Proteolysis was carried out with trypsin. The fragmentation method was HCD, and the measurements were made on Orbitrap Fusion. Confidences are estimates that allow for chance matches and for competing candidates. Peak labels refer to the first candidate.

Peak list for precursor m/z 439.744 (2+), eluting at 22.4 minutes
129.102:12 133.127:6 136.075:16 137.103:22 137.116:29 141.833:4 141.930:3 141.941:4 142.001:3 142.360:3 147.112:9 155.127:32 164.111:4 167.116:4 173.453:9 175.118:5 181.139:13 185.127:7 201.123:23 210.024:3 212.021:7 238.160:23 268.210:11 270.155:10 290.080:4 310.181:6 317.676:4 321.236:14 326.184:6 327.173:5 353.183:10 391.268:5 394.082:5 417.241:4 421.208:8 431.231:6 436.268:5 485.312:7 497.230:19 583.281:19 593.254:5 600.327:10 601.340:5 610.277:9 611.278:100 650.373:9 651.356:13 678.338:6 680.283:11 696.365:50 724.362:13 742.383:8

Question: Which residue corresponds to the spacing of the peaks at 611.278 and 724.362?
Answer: It works out to 113.084, which fits leucine or isoleucine (L/I) (residue mass 113.084).

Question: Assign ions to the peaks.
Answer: 155.13: y1 +K[Label:13C(6)15N(2)], 268.21: y2 +I, 353.18: b3 +R[Label:13C(6)15N(4)]GE, 497.23: b5 +SG, 611.28: b6 +N, 724.36: b7 +I, 137.12: y1-H2O, 583.28: a6, 696.37: a7, 431.23: p-NH3²⁺

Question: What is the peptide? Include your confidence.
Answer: R[Label:13C(6)15N(4)]GESGNIK[Label:13C(6)15N(2)]
Match probability: 95%